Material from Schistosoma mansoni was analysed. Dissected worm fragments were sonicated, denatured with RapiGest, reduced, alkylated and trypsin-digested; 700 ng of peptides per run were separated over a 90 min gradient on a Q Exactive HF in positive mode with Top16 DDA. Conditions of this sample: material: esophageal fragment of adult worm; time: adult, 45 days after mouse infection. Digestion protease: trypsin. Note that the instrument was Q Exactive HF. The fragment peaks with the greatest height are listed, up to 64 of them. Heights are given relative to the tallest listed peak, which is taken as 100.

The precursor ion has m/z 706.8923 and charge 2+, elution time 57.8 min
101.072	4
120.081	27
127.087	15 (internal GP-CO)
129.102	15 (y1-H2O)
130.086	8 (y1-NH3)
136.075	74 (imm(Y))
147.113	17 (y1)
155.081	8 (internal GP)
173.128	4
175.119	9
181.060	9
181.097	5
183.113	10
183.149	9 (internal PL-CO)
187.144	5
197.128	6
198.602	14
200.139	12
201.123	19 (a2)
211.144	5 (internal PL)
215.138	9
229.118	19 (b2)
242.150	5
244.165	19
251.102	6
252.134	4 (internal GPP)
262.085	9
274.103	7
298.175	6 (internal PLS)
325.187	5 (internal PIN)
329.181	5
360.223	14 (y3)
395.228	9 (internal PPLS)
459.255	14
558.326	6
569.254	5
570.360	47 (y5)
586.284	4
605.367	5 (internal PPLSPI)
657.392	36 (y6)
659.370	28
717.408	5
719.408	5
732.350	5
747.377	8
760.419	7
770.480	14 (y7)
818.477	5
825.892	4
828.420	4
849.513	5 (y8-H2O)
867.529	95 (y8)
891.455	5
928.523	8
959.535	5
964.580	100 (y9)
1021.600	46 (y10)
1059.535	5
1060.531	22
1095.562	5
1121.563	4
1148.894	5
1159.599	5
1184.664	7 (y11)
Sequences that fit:
1. LDYGPPLSPINVK (0.99)
Mods: none
Elemental formula: C66H105N15O19
Monoisotopic mass: 1411.7711 Da
Precursor mass error: -0.8 ppm
Share of listed intensity explained: 64%
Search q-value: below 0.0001
Protein: Titin (A0A5K4F423)
Location: 288-300
Measured neutral mass: 1411.770 Da
Order taken from the database: L1-D2, P9-I10, N11-V12
Probably mixed in: LTSSTNIQIVGDDLTVTNPK [z=3] - b2 at 215.138; y2 at 244.165; y4 at 459.255; y5 at 558.326; y6 at 659.370; y10 at 1059.535